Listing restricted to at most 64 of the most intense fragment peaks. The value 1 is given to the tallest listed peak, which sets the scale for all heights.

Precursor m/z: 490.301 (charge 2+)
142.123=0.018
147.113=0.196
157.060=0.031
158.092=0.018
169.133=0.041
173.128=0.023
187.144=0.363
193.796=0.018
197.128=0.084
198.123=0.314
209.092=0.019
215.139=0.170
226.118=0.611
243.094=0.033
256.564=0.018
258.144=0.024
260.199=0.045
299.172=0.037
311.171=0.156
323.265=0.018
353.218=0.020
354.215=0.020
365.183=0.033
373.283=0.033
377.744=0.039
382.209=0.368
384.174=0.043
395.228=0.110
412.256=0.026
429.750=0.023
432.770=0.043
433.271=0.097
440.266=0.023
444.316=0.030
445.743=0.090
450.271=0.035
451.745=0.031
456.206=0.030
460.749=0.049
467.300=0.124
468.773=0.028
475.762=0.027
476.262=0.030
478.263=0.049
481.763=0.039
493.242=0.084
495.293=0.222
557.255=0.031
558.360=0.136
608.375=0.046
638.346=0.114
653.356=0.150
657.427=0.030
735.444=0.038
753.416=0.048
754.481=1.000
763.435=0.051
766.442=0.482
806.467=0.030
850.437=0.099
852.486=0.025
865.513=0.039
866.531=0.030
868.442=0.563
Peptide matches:
* PQPVNALLK, 99%
Modifications: none
Molecular formula: C45H78N12O12
Calculated mass: 978.5862 Da
Backbone bonds with an ion: 7 of 8
Protein's organism: Escherichia coli
Assignments: 147.113 = y1; 198.123 = a2; 209.092 = b2-NH3; 226.118 = b2; 260.199 = y2; 299.172 = int NAL; 311.171 = int PVN; 373.283 = y3; 377.744 = y7++; 382.209 = int PVNA; 412.256 = int NALL; 444.316 = y4; 495.293 = int PVNAL; 558.360 = y5; 608.375 = int PVNALL; 657.427 = y6; 754.481 = y7; 865.513 = y8-NH3

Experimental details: Sample details: organism: Bdellovibrio bacteriovorus; material: cells; extract: whole cell extract; method: Q Exactive, HCD, 120 min gradient. Protease: trypsin. Fragmentation | HCD.